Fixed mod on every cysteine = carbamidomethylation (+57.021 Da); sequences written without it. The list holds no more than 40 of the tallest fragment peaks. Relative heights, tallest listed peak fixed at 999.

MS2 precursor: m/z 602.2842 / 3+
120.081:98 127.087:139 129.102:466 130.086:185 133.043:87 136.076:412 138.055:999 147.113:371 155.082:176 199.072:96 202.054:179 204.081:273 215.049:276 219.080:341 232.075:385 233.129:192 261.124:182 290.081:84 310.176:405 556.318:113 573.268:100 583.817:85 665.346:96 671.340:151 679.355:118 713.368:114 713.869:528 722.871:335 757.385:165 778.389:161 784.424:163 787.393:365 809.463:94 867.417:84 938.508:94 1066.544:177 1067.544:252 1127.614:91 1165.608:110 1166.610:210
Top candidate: ACESTETNKIDFVYK, secure, 99%
Modified residues: only the fixed ones
Chemical formula: C78H121N19O28S
Monoisotopic mass: 1803.8349 Da
Intensity explained: 54%
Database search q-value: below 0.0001
Protein's organism: Dicentrarchus labrax
Measured neutral mass: 1803.831 Da
Stretches of unproven order: A1-C2, T5-E6, T7-K9, F12-V13
Fragment annotation: 120.081 is imm F | 129.102 is y1-H2O | 130.086 is y1-NH3 | 133.043 is imm C(cam) | 136.076 is imm Y | 147.113 is y1 | 204.081 is a2 | 232.075 is b2 | 290.081 is internal-CE | 310.176 is y2 | 556.318 is y4 | 671.340 is y5 | 679.355 is y11²⁺ | 713.869 is y12-H2O²⁺ | 722.871 is y12²⁺ | 778.389 is y13-H2O²⁺ | 784.424 is y6 | 787.393 is y13²⁺ | 1127.614 is y9

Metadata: Biological source: Dicentrarchus labrax. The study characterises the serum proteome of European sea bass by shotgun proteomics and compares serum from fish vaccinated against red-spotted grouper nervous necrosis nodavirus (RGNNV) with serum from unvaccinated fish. Experimental condition: material: blood serum. Peptides were generated by digestion with trypsin. Acquisition instrument: Orbitrap Exploris 480.